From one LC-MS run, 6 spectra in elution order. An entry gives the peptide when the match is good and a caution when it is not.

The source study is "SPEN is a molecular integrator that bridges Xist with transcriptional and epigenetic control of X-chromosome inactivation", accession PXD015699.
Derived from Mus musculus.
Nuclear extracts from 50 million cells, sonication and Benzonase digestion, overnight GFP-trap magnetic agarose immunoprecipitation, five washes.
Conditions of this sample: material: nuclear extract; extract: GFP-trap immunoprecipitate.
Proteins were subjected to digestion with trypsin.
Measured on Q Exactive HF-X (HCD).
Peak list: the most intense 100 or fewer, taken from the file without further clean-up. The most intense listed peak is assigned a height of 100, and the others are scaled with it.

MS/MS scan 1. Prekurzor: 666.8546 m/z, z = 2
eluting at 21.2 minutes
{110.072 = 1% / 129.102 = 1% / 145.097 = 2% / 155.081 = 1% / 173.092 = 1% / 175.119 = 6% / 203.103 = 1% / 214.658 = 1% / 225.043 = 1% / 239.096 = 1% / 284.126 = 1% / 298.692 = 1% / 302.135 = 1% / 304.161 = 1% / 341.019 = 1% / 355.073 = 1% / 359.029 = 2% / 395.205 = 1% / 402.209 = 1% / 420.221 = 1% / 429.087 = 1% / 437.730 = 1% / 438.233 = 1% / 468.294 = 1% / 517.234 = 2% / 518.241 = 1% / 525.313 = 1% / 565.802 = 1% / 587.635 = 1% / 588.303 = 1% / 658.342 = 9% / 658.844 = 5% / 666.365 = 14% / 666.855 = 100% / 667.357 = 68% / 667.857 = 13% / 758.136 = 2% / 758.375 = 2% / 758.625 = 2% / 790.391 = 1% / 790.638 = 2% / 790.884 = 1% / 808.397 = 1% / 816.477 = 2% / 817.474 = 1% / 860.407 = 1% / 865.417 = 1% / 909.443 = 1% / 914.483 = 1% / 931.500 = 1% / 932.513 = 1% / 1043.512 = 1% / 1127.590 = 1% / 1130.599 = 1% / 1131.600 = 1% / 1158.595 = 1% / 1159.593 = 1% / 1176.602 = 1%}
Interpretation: TSGRDKYGPPVR, highly likely, 90%
Mods: none; Chemical formula: C57H93N19O18; Protein's organism: Mus musculus
Fragment ions: 666.86 -> precursor^2, 667.36 -> precursor^2 isotope, 667.86 -> precursor^2 2nd isotope, 658.34 -> precursor-17^2, 175.12 -> y_1, 658.84 -> precursor-17^2 isotope, 816.48 -> y_7, 517.23 -> b_5, 155.08 -> int GP, 790.39 -> b_7-18, 931.50 -> y_8, 402.21 -> b_4, 525.31 -> y_5, 1158.60 -> b_11, 1130.60 -> a_11, 865.42 -> b_8, 468.29 -> y_4, 817.47 -> y_7 isotope, 518.24 -> b_5 isotope, 1159.59 -> b_11 isotope, 1131.60 -> a_11 isotope, 808.40 -> b_7, 914.48 -> y_8-17, 1127.59 -> y_10-17

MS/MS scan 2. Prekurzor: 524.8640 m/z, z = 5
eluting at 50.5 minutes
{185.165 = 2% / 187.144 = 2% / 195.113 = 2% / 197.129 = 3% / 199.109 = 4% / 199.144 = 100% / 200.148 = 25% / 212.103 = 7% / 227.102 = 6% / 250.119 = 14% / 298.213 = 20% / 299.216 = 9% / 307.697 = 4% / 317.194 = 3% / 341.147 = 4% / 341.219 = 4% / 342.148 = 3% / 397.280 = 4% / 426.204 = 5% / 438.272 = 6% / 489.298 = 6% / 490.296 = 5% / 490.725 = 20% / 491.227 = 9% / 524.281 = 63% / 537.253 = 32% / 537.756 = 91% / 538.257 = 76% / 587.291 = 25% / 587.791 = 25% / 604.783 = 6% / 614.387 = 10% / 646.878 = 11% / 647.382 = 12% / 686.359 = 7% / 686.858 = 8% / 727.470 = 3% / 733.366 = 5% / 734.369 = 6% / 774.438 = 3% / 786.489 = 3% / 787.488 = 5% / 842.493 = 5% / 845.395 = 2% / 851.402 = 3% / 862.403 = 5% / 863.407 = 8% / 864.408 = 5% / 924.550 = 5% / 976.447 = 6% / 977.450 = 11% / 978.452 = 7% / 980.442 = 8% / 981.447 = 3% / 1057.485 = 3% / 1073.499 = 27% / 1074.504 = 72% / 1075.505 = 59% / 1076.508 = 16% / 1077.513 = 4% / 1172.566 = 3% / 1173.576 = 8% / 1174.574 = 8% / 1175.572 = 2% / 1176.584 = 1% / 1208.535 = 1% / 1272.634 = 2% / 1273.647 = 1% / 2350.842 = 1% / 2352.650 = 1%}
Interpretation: HAREVEEEVENPEMVDLPEKLK, highly likely, 90%
Mods: none; Chemical formula: C112H182N30O40S; Protein's organism: Mus musculus
Fragment ions: 490.73 -> b_8^2, 614.39 -> y_5, 491.23 -> b_8^2 isotope, 980.44 -> b_8, 604.78 -> b_10^2, 426.20 -> b_7^2, 842.49 -> y_7, 307.70 -> y_5^2, 981.45 -> b_8 isotope, 851.40 -> b_7, 727.47 -> y_6
Likely interfering peptide: VVVVVPNEEDWKR, 3+, precursor 523.62. Ions: 199.14 -> b_2, 298.21 -> b_3, 397.28 -> b_4, 733.37 -> y_5, 862.40 -> y_6, 976.45 -> y_7, 1073.50 -> y_8, 1172.57 -> y_9

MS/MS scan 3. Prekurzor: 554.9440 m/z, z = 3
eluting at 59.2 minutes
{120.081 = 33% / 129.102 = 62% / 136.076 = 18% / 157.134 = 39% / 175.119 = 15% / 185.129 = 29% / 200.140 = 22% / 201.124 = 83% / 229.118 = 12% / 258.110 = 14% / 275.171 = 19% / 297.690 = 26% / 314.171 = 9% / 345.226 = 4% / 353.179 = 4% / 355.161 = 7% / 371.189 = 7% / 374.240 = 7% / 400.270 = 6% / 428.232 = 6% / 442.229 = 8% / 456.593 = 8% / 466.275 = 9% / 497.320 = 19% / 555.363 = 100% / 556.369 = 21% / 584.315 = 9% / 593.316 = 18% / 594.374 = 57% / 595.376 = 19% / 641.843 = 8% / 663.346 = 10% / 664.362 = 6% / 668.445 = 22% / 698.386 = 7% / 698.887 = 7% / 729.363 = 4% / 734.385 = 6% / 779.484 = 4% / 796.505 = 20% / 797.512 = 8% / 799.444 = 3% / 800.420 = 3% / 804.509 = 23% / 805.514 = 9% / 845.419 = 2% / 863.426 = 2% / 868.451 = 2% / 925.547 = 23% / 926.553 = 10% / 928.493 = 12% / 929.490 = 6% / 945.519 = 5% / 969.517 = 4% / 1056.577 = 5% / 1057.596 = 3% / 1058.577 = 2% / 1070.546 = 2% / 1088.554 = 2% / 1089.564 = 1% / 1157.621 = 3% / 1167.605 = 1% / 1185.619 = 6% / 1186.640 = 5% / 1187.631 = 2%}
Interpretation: TSLWSPGAEAGTMVKQ, highly likely, 90%
Mods: none; Chemical formula: C72H115N19O24S; Protein's organism: Mus musculus
Fragment ions: 275.17 -> y_2, 663.35 -> y_6, 374.24 -> y_3, 734.39 -> y_7, 729.36 -> b_7, 863.43 -> y_8, 845.42 -> y_8-18, 1070.55 -> y_11-18, 1088.55 -> y_11, 1089.56 -> y_11 isotope
Likely interfering peptide: ALEQLPLAVR, 2+, precursor 555.34. Ions: 175.12 -> y_1, 185.13 -> b_2, 314.17 -> b_3, 345.23 -> y_3, 442.23 -> b_4, 555.36 -> y_5, 668.45 -> y_6, 796.51 -> y_7, 925.55 -> y_8

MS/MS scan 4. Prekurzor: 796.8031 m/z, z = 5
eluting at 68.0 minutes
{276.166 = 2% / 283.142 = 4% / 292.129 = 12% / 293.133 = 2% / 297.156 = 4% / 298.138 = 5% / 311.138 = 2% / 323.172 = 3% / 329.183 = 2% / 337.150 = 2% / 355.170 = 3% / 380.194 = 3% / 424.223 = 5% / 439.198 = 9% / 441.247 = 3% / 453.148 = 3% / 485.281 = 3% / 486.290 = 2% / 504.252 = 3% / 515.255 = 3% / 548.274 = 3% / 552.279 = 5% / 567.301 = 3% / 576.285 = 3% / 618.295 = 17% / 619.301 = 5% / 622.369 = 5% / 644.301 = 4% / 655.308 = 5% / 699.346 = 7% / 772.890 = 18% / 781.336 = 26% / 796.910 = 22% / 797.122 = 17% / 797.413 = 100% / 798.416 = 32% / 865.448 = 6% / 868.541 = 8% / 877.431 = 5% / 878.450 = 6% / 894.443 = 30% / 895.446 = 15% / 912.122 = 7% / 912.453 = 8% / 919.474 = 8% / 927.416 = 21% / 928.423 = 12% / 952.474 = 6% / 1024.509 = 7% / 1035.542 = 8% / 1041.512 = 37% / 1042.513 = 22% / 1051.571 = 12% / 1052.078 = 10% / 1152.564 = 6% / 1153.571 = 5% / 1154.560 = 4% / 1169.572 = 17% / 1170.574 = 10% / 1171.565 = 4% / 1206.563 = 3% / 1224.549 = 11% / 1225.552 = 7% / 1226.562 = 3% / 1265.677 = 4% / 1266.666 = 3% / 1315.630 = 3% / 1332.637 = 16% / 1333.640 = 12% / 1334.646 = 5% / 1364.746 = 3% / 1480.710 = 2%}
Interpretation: RQETEGPEPAEPQATEQPQMVSAEAGHLLPAAAVQAIK, about even, 60% or other, about even, 40%
Fragment ions: 781.34 -> b_7-17, 927.42 -> b_8, 928.42 -> b_8 isotope, 1051.57 -> y_21^2, 1224.55 -> b_11, 1052.08 -> y_21^2 isotope, 919.47 -> y_27^3, 1225.55 -> b_11 isotope, 655.31 -> int PQATEQ, 298.14 -> int EPA, 644.30 -> b_5, 297.16 -> int PQA, 1226.56 -> b_11 2nd isotope, 515.26 -> b_4

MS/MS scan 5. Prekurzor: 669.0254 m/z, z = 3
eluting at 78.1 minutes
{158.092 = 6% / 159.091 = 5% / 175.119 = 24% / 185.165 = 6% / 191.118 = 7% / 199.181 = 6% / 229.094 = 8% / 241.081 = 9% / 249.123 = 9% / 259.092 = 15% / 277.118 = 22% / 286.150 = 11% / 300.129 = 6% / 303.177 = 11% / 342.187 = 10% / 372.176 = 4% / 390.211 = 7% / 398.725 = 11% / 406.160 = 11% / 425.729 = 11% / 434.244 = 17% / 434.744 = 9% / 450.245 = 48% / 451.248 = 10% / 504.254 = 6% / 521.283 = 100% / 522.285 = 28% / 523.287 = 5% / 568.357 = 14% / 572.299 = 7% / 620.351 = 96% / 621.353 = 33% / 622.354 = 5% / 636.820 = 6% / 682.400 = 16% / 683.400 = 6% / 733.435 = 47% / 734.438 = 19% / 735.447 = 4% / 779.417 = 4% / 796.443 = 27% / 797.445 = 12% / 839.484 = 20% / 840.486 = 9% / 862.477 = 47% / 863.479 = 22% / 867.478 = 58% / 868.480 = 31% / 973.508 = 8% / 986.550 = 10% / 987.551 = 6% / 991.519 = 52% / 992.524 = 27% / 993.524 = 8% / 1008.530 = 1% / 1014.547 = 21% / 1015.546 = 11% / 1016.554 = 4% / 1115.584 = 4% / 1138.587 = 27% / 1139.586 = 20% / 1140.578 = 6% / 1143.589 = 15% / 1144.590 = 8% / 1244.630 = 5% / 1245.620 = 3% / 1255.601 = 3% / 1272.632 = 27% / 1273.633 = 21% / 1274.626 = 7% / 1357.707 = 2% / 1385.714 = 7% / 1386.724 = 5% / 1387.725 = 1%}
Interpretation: ANRLLNNAFEELVAFQR, almost certain, 99%
Mods: none; Chemical formula: C89H141N27O26; Protein's organism: Mus musculus
Fragment ions: 521.28 -> y_4, 620.35 -> y_5, 867.48 -> b_8, 991.52 -> y_8, 450.25 -> y_3, 862.48 -> y_7, 733.44 -> y_6, 621.35 -> y_5 isotope, 868.48 -> b_8 isotope, 522.29 -> y_4 isotope, 992.52 -> y_8 isotope, 1272.63 -> b_11, 796.44 -> b_7, 1138.59 -> y_9, 175.12 -> y_1, 863.48 -> y_7 isotope, 277.12 -> int FE, 1273.63 -> b_11 isotope, 1014.55 -> b_9, 839.48 -> a_8, 1139.59 -> y_9 isotope, 734.44 -> y_6 isotope, 434.24 -> b_8^2, 682.40 -> b_6, 259.09 -> int EE, 1143.59 -> b_10, 568.36 -> b_5, 797.45 -> b_7 isotope, 406.16 -> int FEE, 398.73 -> b_7^2, 286.15 -> y_2-17, 303.18 -> y_2, 1015.55 -> b_9 isotope, 425.73 -> b_8-17^2, 342.19 -> b_3, 451.25 -> y_3 isotope, 986.55 -> a_9, 249.12 -> int FE-28, 434.74 -> b_8^2 isotope, 241.08 -> int EE-18, 840.49 -> a_8 isotope, 229.09 -> int NN, 993.52 -> y_8 2nd isotope, 1144.59 -> b_10 isotope, 973.51 -> y_8-18, 572.30 -> b_10^2, 1274.63 -> b_11 2nd isotope, 390.21 -> b_7-17^2, 1385.71 -> b_12, 300.13 -> int NNA, 158.09 -> a_2, 636.82 -> b_11^2, 504.25 -> y_4-17, 683.40 -> b_6 isotope, 987.55 -> a_9 isotope, 622.35 -> y_5 2nd isotope, 1244.63 -> a_11, 1386.72 -> b_12 isotope, 523.29 -> y_4 2nd isotope, 372.18 -> int EEL, 735.45 -> y_6 2nd isotope, 1016.55 -> b_9 2nd isotope, 779.42 -> b_7-17, 1255.60 -> b_11-17, 1387.73 -> b_12 2nd isotope

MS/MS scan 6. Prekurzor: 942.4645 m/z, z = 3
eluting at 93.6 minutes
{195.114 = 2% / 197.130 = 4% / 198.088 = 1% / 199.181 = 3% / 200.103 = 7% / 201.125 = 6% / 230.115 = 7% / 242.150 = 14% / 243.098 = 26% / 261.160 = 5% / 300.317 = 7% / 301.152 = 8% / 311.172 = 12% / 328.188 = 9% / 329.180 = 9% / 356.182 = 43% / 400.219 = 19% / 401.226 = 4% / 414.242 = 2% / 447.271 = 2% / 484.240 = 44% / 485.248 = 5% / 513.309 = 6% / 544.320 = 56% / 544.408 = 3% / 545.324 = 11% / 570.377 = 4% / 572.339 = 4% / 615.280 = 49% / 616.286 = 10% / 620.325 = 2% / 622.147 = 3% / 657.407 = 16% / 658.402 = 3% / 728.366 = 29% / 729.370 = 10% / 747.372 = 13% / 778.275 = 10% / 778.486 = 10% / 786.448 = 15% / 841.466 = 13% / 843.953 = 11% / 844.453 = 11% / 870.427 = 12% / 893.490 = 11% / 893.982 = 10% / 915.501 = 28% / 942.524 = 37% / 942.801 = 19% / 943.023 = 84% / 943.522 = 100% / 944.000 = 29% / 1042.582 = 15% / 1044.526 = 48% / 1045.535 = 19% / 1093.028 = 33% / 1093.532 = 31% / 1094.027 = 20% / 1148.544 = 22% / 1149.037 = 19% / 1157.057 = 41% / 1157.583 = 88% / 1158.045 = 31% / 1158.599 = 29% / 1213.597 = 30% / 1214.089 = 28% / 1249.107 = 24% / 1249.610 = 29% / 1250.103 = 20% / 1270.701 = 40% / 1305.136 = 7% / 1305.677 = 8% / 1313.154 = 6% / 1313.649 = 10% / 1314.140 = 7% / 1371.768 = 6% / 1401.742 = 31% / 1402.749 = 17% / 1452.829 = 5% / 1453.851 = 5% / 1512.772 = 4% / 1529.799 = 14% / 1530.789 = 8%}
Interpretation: VTQAIQSFCLEKIEEMLDSAERER, highly likely, 90%
Mods: none; Chemical formula: C119H197N33O42S2; Protein's organism: Mus musculus
Fragment ions: 1157.06 -> y_19^2, 1093.03 -> y_18^2, 1093.53 -> y_18^2 isotope, 1213.60 -> y_20^2, 1249.61 -> y_21^2 isotope, 1214.09 -> y_20^2 isotope, 1249.11 -> y_21^2, 1148.54 -> y_19-17^2, 1094.03 -> y_18^2 2nd isotope, 1250.10 -> y_21^2 2nd isotope, 1149.04 -> y_19-17^2 isotope, 400.22 -> b_4, 747.37 -> y_6, 311.17 -> b_3-18, 1313.65 -> y_22^2 isotope, 329.18 -> b_3, 301.15 -> int TQA, 1314.14 -> y_22^2 2nd isotope, 1313.15 -> y_22^2, 513.31 -> b_5, 201.13 -> b_2, 401.23 -> b_4 isotope